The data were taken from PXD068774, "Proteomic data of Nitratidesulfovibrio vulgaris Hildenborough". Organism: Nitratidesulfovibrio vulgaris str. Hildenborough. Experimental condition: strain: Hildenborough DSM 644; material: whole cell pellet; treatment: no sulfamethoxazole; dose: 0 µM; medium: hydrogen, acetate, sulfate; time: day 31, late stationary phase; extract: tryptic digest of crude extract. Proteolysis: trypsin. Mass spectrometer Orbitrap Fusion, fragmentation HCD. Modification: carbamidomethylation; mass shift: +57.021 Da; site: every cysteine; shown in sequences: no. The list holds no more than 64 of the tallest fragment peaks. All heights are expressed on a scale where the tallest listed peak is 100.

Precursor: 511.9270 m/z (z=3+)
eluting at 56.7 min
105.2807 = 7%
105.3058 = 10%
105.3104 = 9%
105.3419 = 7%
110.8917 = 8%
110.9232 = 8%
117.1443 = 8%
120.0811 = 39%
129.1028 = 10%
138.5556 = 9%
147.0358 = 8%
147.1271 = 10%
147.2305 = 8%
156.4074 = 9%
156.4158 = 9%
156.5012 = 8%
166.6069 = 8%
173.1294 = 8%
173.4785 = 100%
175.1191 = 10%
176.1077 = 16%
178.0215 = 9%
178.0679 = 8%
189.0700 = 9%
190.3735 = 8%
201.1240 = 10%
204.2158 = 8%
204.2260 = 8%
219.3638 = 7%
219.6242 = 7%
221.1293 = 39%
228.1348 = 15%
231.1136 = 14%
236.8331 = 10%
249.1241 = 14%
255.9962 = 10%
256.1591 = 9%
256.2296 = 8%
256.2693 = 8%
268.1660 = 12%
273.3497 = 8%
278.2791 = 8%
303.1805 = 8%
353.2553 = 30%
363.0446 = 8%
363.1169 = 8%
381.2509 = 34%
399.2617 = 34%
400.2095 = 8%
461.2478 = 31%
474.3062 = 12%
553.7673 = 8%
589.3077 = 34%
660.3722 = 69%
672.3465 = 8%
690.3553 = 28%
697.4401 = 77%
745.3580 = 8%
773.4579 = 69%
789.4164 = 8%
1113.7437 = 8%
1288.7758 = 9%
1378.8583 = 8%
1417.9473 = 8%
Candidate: MGVASIADVTQTQGR
How sure: 90%
Elemental formula: C62H108N20O23S | Explained intensity: 13% | Bond coverage: 6 of 14 | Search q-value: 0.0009 | Protein's organism: Nitratidesulfovibrio vulgaris | Neutral mass: 1532.759 Da | Order not fixed by the main ion series: M1-G2, V3-D8, T12-G14
Peaks accounted for:
- y1+ +R, 175.1191
- y4+ +TQG, 461.2478
- y5+ +Q, 589.3077
- y6+ +T, 690.3553
- y7+ +V, 789.4164
- b2+ +MG, 189.0700
- b8+, 745.3580
- y6-H2O+, 672.3465